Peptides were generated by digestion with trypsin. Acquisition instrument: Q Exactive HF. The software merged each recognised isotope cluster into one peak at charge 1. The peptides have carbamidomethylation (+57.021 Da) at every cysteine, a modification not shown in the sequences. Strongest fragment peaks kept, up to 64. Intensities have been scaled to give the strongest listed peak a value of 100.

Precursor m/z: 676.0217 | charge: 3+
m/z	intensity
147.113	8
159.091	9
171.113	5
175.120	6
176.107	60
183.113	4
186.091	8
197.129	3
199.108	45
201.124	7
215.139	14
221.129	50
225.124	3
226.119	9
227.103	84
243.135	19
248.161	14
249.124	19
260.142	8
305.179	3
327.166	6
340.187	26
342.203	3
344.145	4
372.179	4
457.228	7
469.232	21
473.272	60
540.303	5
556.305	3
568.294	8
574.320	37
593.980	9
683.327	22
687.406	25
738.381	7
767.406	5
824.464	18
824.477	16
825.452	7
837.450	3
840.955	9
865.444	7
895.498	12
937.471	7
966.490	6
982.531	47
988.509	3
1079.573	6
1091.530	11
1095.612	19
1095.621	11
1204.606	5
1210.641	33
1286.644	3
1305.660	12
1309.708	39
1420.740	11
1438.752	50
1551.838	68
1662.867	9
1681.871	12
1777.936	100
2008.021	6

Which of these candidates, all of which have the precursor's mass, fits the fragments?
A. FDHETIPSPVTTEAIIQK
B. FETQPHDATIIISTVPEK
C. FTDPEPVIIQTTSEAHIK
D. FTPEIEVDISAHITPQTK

FTPEIEVDISAHITPQTK, candidate D. Matching the b and y ions to the spectrum gives 2 for A, 1 for B, 3 for C and 15 for D.

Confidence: 99%
Ion assignments:
* 147.113 = y1+
* 171.113 = int TP-CO
* 183.113 = int IS-H2O
* 197.129 = int IT-H2O
* 199.108 = int TP
* 201.124 = int IS
* 215.139 = int IT
* 221.129 = a2+
* 225.124 = int EI-H2O
* 226.119 = int PQ
* 227.103 = int PE
* 243.135 = int EI
* 248.161 = y2+
* 249.124 = b2+
* 327.166 = int TPQ
* 340.187 = int PEI
* 342.203 = int IEV
* 344.145 = int EVD
* 372.179 = int EIE
* 457.228 = int IEVD
* 469.232 = int PEIE
* 473.272 = y4+
* 556.305 = y5-H2O+
* 568.294 = int PEIEV
* 574.320 = y5+
* 683.327 = int PEIEVD
* 687.406 = y6+
* 824.464 = y7+
* 895.498 = y8+
* 982.531 = y9+
* 1095.612 = y10+
* 1210.641 = y11+
* 1309.708 = y12+
* 1420.740 = y13-H2O+
* 1438.752 = y13+
* 1551.838 = y14+
* 1662.867 = y15-H2O+
* 1777.936 = y16+